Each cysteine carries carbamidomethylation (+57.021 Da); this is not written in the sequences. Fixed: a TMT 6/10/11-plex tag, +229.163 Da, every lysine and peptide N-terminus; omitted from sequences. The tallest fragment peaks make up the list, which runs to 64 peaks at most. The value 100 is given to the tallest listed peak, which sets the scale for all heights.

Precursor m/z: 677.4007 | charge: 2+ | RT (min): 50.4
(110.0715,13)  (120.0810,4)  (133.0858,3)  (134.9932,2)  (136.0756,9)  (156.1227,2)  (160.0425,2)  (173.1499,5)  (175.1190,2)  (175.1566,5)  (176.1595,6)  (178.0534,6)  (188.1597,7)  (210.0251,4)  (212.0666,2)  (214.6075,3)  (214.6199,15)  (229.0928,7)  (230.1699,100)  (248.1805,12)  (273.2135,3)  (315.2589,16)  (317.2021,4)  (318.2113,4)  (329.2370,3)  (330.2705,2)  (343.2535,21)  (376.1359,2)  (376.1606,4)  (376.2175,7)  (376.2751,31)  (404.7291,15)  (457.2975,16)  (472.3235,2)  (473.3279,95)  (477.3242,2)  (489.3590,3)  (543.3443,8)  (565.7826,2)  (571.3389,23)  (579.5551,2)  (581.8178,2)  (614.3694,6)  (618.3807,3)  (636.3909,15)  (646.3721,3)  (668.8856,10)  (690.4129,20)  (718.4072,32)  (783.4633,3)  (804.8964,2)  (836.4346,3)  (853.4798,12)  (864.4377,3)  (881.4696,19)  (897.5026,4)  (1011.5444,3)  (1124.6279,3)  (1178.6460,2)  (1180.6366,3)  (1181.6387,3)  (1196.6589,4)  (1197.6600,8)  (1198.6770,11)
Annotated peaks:
376.2751	y1
473.3279	y2
636.3909	y3
783.4633	y4
897.5026	y5
1011.5444	y6
343.2535	b1
457.2975	b2
571.3389	b3
718.4072	b4
881.4696	b5
618.3807	y3-H2O
864.4377	b5-NH3
315.2589	a1
543.3443	a3
690.4129	a4
853.4798	a5
668.8856	precursor-NH3++
229.0928	int NN
376.1606	int NNF
120.0810	imm F
136.0756	imm Y
230.1699	tag ion
Suggested sequence: LNNFYPK (99%)
Mods: only the fixed ones | Chemical formula: C59[13C]8H102N12[15N]2O15 | Theoretical neutral mass: 1352.7858 Da | Intensity explained: 71% | Bonds covered: 6 of 6 | Measured neutral mass: 1352.787 Da | Stretches of unproven order: none

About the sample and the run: Source species: Homo sapiens. Sample conditions: treatment: in vitro phosphorylation by ZAP70. Enzymatic digestion was performed using trypsin.